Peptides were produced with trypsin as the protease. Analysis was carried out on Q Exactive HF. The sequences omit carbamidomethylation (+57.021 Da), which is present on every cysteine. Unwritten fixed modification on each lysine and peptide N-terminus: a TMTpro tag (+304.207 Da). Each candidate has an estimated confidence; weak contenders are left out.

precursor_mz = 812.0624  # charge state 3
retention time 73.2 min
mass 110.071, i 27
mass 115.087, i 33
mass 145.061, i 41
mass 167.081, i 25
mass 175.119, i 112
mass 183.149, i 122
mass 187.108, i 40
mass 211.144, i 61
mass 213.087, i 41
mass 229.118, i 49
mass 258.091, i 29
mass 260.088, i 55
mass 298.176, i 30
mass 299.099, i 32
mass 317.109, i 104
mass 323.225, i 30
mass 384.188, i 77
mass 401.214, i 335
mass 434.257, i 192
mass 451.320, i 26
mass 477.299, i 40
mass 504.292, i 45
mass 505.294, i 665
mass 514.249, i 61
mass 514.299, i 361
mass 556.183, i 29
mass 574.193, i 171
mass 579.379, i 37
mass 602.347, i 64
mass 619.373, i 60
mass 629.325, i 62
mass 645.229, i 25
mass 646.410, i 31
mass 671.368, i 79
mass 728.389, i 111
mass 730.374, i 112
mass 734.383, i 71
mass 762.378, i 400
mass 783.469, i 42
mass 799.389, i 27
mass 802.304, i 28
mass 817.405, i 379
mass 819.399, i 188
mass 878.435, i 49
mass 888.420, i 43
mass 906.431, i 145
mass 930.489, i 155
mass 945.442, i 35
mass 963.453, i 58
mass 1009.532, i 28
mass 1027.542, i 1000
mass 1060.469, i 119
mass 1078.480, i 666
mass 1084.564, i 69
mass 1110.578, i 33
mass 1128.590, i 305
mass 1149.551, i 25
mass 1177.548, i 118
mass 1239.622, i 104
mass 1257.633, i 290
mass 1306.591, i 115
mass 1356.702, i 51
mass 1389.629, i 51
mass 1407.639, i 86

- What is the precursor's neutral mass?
  A neutral mass of 2433.165 Da follows from (m/z − 1.00728) × 3.

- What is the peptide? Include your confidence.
  EAPCGSGDVETPLSTDIPER
Posterior probability: 0.99

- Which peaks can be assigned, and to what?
  1027.542 = y9 | 1078.480 = b8 | 505.294 = b2 | 762.378 = b4 | 817.405 = y7 | 514.299 = y4 | 401.214 = y3 | 1128.590 = y10 | 1257.633 = y11 | 434.257 = b1 | 819.399 = b5 | 574.193 = int PCGSGD | 930.489 = y8 | 906.431 = b6 | 183.149 = int PL-CO | 1060.469 = b8-H2O | 1177.548 = b9 | 1306.591 = b10 | 730.374 = y6 | 175.119 = y1 | 317.109 = int GSGD | 1239.622 = y11-H2O | 1407.639 = b11 | 384.188 = y3-NH3 | 734.383 = a4 | 602.347 = b3 | 629.325 = y5 | 514.249 = int PLSTD | 211.144 = int PL | 963.453 = b7 | 260.088 = int SGD | 1356.702 = y12 | 1389.629 = b11-H2O | 229.118 = int VE | 878.435 = a6 | 888.420 = b6-H2O | 145.061 = int GS | 477.299 = a2 | 945.442 = b7-H2O | 1110.578 = y10-H2O | 298.176 = int PLS | 258.091 = int PC | 1009.532 = y9-H2O | 799.389 = y7-H2O | 1149.551 = a9

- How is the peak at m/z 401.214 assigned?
  The identity of the m/z 401.214 peak is y3: the last 3 residues (PER), charge 1+.

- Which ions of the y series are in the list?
  y1, y3, y4, y5, y6, y7, y8, y9, y10, y11 and y12.

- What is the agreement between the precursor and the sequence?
  The computed m/z is 812.0624; the error is therefore 0.0 ppm.

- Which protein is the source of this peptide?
  CRACD like (Cracdl, A0A8I6AQQ3), residues 421 to 440 (other genes whose proteins hold it: 1).